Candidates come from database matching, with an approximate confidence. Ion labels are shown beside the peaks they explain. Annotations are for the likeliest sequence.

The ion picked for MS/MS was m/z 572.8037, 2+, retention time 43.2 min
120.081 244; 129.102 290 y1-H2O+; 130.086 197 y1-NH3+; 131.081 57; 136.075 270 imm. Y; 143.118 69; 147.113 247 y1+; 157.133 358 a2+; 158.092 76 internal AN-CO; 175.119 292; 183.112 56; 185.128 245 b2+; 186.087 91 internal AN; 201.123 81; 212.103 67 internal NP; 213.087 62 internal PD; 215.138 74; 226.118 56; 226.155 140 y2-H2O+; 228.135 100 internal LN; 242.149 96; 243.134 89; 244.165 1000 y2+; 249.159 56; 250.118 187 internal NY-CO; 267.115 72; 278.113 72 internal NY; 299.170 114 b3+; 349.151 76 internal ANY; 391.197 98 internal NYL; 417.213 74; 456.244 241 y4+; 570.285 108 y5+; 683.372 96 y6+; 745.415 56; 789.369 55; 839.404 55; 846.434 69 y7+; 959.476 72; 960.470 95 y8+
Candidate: LANYLNPDPK (99%)
Mods: none; Formula: C52H81N13O16; Theoretical neutral mass: 1143.5924 Da; Error: +0.4 ppm; Intensity explained: 73%; Bonds covered: 7 of 9; Protein match: Lipoate-protein ligase A (lplA, B4ETM3); Location: 163-172; Neutral mass: 1143.593 Da; Stretches of unproven order: L1-A2, P7-D8

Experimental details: Species in the dataset: Candida albicans and Proteus mirabilis HI4320. Experimental condition: strain: HI4320; medium: KBM cell culture medium; treatment: none (unconditioned medium); time: 5 h. The digesting enzyme was trypsin. Source instrument: Q Exactive HF.